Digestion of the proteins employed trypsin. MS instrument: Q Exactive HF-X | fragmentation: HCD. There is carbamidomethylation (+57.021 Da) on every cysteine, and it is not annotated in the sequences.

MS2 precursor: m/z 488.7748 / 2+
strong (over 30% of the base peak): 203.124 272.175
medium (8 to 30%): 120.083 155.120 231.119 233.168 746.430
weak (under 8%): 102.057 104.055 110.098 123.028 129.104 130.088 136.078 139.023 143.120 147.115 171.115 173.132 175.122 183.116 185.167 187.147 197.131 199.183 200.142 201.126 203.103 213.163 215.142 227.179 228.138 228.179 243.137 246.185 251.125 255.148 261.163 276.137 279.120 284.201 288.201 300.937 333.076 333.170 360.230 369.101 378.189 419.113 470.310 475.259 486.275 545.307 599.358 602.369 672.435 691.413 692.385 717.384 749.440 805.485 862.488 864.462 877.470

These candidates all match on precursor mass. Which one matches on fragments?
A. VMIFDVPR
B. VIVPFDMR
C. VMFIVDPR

Candidate C: VMFIVDPR. How many b and y ions match? 6 for A, 3 for B and 8 for C.

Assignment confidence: secure, 99%
What each peak is:
- 104.06: immonium M
- 120.08: immonium F
- 175.12: y1
- 185.17: internal IV-CO
- 203.12: a2
- 213.16: internal IV
- 231.12: b2
- 233.17: internal FI-CO
- 251.13: internal MF-CO
- 255.15: y2-NH3
- 261.16: internal FI
- 272.18: y2
- 279.12: internal MF
- 360.23: internal FIV
- 378.19: b3
- 475.26: internal FIVD
- 486.28: y4
- 599.36: y5
- 746.43: y6
- 877.47: y7